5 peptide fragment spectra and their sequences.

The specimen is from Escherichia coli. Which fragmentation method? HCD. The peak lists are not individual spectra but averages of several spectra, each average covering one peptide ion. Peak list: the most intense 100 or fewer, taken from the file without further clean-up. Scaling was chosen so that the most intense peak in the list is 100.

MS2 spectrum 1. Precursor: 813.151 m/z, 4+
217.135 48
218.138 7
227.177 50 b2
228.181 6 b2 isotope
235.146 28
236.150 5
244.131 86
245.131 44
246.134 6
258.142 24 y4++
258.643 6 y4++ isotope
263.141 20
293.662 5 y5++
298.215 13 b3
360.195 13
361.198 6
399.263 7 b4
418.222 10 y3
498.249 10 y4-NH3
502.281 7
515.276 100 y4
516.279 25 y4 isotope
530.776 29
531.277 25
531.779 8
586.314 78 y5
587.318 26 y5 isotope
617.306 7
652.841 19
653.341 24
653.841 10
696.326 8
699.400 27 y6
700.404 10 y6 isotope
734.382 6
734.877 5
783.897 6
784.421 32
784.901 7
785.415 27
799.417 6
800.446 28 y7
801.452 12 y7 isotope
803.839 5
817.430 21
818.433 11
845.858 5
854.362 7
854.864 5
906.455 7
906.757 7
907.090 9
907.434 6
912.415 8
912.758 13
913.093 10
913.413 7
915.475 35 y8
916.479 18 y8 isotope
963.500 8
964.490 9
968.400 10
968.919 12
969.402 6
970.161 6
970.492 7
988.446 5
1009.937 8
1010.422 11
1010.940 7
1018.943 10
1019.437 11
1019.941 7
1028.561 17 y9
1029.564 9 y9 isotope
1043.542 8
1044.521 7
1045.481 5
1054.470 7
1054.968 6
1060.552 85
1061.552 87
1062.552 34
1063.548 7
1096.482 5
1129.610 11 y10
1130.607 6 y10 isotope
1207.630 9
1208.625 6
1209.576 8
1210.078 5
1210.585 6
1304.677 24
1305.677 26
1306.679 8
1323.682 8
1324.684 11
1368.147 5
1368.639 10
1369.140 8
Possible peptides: {"LLATP[Dioxidation]STC[Carbamidomethyl]VQFKPHC[Carbamidomethyl]SNFTLDTIAPGWR": "fairly confident"}
PTMs: dioxidation on P5, carbamidomethylation on C8 and carbamidomethylation on C15
Calculated monoisotopic mass: 3248.5747 Da
Protein's organism: Escherichia coli

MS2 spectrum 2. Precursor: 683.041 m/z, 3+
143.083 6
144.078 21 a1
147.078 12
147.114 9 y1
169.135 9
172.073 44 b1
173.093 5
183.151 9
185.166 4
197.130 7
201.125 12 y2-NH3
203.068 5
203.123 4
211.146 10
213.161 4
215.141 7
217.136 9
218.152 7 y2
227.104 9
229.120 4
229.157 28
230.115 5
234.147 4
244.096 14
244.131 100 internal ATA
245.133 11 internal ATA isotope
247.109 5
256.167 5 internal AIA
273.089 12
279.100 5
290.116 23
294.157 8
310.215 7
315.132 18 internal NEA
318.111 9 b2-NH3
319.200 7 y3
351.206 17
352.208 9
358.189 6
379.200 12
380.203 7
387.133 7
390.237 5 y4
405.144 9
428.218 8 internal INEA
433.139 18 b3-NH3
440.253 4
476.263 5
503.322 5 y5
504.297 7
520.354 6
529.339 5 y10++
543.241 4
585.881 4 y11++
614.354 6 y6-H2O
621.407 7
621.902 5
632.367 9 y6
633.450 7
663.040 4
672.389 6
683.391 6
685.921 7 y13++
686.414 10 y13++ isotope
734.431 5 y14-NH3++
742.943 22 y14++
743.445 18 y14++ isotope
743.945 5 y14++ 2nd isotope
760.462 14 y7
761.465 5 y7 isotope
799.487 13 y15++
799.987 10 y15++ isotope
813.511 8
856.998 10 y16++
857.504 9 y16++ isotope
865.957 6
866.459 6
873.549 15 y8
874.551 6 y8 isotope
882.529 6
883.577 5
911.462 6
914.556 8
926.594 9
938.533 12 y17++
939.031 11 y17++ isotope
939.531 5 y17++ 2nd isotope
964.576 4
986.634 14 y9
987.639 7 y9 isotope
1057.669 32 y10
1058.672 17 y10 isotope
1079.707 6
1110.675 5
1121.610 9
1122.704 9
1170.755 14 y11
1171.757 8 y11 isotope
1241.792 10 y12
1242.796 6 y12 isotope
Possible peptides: {"[Carbamyl]-QYDINEAIALLKELATAK": "confident"}
PTMs: carbamylation on the N-terminus
Calculated monoisotopic mass: 2046.0997 Da
Protein's organism: Escherichia coli

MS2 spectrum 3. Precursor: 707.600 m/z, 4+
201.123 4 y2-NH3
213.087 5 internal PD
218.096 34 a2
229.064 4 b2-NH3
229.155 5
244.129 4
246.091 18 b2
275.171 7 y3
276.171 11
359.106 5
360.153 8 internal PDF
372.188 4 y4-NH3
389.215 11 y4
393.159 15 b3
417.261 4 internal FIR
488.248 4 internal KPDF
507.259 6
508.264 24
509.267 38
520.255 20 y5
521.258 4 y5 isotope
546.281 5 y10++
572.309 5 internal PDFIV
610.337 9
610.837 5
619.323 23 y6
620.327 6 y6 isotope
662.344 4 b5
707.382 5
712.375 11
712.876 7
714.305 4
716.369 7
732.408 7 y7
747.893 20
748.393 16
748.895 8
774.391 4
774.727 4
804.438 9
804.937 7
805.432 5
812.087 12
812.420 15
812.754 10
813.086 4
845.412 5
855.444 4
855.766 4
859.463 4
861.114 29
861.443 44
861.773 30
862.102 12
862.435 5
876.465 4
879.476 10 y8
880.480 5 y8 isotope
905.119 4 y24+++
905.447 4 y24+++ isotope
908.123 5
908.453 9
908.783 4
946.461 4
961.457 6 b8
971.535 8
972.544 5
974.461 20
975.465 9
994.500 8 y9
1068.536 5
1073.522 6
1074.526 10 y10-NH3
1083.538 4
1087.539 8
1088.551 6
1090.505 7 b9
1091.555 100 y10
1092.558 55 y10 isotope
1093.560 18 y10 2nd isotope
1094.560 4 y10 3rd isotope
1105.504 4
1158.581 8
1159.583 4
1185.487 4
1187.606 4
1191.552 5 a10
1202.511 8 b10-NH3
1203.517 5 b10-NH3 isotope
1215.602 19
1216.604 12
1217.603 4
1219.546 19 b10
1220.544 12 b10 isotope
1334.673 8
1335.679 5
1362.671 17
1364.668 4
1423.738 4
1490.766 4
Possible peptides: {"NMFIRPSDEELAGF[Deamidated]KPDFIVMNGAK": "confident"}
PTMs: deamidation on F14
Calculated monoisotopic mass: 2826.3721 Da
Protein's organism: Escherichia coli

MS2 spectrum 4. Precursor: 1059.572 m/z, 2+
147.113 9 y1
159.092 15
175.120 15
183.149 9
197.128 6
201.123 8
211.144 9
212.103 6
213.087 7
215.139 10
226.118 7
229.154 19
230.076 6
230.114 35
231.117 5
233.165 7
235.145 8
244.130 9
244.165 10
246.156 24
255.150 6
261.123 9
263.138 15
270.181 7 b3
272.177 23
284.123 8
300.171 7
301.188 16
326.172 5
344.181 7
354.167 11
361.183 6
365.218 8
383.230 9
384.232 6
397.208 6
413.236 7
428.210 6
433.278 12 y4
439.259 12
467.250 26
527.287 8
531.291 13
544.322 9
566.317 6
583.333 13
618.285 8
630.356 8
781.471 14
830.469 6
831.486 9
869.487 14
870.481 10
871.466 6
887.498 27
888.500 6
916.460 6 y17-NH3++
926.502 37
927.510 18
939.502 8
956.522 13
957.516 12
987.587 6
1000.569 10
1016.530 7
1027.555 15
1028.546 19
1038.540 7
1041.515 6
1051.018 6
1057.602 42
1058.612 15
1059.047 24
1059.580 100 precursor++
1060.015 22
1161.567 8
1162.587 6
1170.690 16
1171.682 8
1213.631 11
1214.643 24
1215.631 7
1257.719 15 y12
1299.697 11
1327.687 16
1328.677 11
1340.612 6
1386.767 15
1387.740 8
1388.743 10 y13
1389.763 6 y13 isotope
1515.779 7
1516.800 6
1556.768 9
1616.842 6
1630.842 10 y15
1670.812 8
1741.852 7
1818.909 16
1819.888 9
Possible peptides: {"LGVAFNQMADNINALIASKK": "fairly confident"}
PTMs: none
Calculated monoisotopic mass: 2117.1303 Da
Protein's organism: Escherichia coli

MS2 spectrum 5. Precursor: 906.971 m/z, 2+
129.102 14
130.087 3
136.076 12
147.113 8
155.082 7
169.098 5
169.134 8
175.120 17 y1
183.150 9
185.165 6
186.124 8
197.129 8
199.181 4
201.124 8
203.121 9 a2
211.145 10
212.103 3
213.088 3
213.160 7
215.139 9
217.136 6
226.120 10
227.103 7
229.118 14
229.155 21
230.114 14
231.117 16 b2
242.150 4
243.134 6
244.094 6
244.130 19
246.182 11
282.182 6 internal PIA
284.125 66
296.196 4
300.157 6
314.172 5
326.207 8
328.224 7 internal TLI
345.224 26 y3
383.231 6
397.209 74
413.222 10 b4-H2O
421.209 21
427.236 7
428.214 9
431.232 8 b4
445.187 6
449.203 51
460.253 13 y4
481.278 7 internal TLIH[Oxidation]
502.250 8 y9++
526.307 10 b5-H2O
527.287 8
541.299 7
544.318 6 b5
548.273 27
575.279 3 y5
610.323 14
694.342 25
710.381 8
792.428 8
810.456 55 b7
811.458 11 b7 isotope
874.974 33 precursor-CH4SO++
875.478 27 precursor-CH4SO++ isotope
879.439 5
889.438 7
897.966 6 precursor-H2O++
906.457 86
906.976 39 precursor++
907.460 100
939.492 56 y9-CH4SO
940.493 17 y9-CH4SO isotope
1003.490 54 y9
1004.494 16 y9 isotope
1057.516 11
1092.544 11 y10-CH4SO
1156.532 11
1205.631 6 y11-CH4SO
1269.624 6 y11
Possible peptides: {"MVVTLIH[Oxidation]PIAM[Oxidation]DDGLR": "confident"}
PTMs: oxidation on H7 and oxidation on M11
Calculated monoisotopic mass: 1811.9274 Da